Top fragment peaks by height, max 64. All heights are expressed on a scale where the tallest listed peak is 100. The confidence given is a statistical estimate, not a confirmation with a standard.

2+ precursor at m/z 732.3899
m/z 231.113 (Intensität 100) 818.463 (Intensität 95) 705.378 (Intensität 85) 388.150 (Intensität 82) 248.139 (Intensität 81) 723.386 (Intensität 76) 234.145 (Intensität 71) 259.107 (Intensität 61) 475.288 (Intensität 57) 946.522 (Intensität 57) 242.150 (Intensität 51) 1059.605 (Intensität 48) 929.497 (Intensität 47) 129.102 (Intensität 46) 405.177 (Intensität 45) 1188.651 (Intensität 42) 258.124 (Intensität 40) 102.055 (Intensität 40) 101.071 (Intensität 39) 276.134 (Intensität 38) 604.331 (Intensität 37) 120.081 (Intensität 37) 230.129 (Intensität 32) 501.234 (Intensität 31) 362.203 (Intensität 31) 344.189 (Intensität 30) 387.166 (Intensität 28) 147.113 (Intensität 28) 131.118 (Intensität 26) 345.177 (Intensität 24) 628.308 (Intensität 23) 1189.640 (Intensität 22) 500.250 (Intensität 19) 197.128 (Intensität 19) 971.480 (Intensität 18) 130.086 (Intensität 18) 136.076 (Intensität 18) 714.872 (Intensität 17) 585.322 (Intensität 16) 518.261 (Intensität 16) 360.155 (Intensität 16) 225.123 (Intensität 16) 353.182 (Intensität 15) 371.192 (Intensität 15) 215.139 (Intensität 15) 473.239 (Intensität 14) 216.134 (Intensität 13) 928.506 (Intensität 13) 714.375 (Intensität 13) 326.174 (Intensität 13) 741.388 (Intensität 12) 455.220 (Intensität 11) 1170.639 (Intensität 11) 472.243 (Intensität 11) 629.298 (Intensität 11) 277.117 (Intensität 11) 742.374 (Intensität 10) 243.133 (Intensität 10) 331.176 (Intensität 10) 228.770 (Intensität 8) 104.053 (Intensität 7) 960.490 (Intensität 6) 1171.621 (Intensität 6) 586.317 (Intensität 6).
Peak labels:
ion	m/z
y1	147.113
y2	234.145
y3	362.203
y4	475.288
y5	604.331
y6	705.378
y7	818.463
y8	946.522
y9	1059.605
y10	1188.651
b2	276.134
b3	405.177
b4	518.261
y1-H2O	129.102
y1-NH3	130.086
y2-H2O	216.134
y3-NH3	345.177
y5-H2O	586.317
y8-H2O	928.506
y8-NH3	929.497
y10-H2O	1170.639
y10-NH3	1171.621
b2-H2O	258.124
b2-NH3	259.107
b3-H2O	387.166
b3-NH3	388.150
b4-H2O	500.250
b4-NH3	501.234
b5-H2O	628.308
b5-NH3	629.298
b6-H2O	741.388
b6-NH3	742.374
b8-H2O	971.480
a1	101.071
a2	248.139
precursor-H2O^2	723.386
int. LT-H2O	197.128
int. LT	215.139
int. EL-H2O	225.123
int. LQ	242.150
int. EL	243.133
int. FE	277.117
int. ELQ-H2O	353.182
int. ELQ	371.192
int. QLTE	472.243
imm E	102.055
imm F	120.081
Candidate peptides:
* QFELQLTELQSK (99%)
Elemental formula: C65H106N16O22
Calculated mass: 1462.7668 Da
Error: -1.0 ppm
Intensity explained: 82%
Protein's organism: Caenorhabditis elegans
Neutral mass: 1462.765 Da
Stretches of unproven order: Q1-F2

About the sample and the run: This sample is of Caenorhabditis elegans origin. Conditions of this sample: material: whole animals, neuronal proteins labelled by TurboID; genotype: pan-neuronal pkc-1(A160E) gain of function; pan-neuronal TurboID; time: young adult; extract: streptavidin-enriched proteins, total peptides. Protein digestion was performed with trypsin. Instrument and fragmentation method: Q Exactive HF, HCD.